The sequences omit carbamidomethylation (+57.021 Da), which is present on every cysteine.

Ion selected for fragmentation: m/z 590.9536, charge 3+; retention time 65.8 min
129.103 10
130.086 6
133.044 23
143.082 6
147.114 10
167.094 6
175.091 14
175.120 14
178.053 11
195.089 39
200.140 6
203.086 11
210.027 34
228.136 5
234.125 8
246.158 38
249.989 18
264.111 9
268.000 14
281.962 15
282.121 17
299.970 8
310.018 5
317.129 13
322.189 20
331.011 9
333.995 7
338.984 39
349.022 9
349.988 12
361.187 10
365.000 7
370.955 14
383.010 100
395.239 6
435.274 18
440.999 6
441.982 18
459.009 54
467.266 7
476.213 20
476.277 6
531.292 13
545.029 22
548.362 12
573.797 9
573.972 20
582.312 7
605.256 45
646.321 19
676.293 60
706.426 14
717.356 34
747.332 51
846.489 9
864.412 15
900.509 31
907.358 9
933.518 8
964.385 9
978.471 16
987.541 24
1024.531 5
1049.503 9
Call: IAHIIGTTGCAAEDDAR
Estimated confidence: 0.99
Error: +1.3 ppm; Matched intensity: 32%; Bonds covered: 13 of 16; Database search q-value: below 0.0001; Measured neutral mass: 1769.839 Da; Order taken from the database: I1-H3, G6-T7
Peak labels:
129.103 10 ?
130.086 6 ?
133.044 23 immonium C(cam)
143.082 6 ?
147.114 10 ?
167.094 6 ?
175.091 14 ?
175.120 14 y1
178.053 11 ?
195.089 39 ?
200.140 6 ?
203.086 11 ?
210.027 34 ?
228.136 5 ?
234.125 8 ?
246.158 38 y2
249.989 18 ?
264.111 9 ?
268.000 14 ?
281.962 15 ?
282.121 17 ?
299.970 8 ?
310.018 5 ?
317.129 13 ?
322.189 20 b3
331.011 9 ?
333.995 7 ?
338.984 39 ?
349.022 9 ?
349.988 12 ?
361.187 10 y3
365.000 7 ?
370.955 14 ?
383.010 100 ?
395.239 6 b8-18^2
435.274 18 b4
440.999 6 ?
441.982 18 ?
459.009 54 ?
467.266 7 ?
476.213 20 y4
476.277 6 ?
531.292 13 ?
545.029 22 ?
548.362 12 b5
573.797 9 ?
573.972 20 ?
582.312 7 ?
605.256 45 y5
646.321 19 ?
676.293 60 y6
706.426 14 b7
717.356 34 ?
747.332 51 y7
846.489 9 b9-18
864.412 15 ?
900.509 31 ?
907.358 9 y8
933.518 8 ?
964.385 9 y9
978.471 16 ?
987.541 24 ?
1024.531 5 b10
1049.503 9 ?

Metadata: enzyme=trypsin. Run on Q Exactive.